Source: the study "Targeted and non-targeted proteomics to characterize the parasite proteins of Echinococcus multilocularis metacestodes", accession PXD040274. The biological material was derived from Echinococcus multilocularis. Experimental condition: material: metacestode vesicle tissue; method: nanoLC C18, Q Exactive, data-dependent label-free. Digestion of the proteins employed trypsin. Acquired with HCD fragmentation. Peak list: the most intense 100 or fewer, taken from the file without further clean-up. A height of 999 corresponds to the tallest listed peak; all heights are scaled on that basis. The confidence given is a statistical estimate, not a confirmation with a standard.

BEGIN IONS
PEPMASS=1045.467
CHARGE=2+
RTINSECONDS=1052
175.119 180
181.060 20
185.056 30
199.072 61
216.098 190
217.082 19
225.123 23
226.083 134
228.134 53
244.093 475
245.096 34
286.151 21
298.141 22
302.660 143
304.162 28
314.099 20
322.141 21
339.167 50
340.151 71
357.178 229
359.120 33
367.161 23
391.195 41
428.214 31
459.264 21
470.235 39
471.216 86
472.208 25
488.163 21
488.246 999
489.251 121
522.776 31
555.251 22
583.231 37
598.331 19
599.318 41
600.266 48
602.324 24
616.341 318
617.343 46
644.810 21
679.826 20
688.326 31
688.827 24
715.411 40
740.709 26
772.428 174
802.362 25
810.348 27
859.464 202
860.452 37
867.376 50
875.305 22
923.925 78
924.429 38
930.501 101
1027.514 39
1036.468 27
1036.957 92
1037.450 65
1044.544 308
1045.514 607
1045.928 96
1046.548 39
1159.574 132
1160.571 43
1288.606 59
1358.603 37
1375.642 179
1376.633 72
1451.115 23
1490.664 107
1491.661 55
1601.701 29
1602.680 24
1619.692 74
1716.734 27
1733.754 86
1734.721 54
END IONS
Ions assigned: y1+ 175.119; int(SE-H2O) 199.072; a2+ 216.098; int(SE) 217.082; b2-H2O+ 226.083; int(LN) 228.134; b2+ 244.093; b2+ isotope 245.096; y2-H2O+ 286.151; y2+ 304.162; b3-H2O+ 339.167; b3-NH3+ 340.151; b3+ 357.178; int(NED) 359.120; y3+ 391.195; y4-H2O+ 470.235; b4+ 471.216; y4+ 488.246; y4+ isotope 489.251; y10++ 522.776; b5-NH3+ 583.231; y5-H2O+ 598.331; y5-NH3+ 599.318; b5+ 600.266; y5+ 616.341; y5+ isotope 617.343; y12++ 644.810; y13++ 688.326; y13++ isotope 688.827; y6+ 715.411; y7+ 772.428; y15++ 810.348; y8+ 859.464; y16++ 867.376; y17++ 923.925; y17++ isotope 924.429; y9+ 930.501; y10-NH3+ 1027.514; p-H2O++ 1036.468; p-NH3++ 1036.957; p-NH3++ isotope 1037.450; y11+ 1159.574; y11+ isotope 1160.571; y12+ 1288.606; y13-NH3+ 1358.603; y13+ 1375.642; y13+ isotope 1376.633; y14+ 1490.664; y14+ isotope 1491.661; y15-H2O+ 1601.701; b15+ 1602.680; y15+ 1619.692; y16-NH3+ 1716.734; y16+ 1733.754
Suggested sequence: NELNEDSEDNASGVKPSER (99%)
Mods: none
Elemental formula: C82H132N26O38
Bonds covered: 17 of 18
Protein: Dehydrogenase:reductase SDR family (EmuJ_000410100, A0A068XWW4)
Protein positions: 224-242
Species: Echinococcus multilocularis
Order not fixed by the main ion series: N1-E2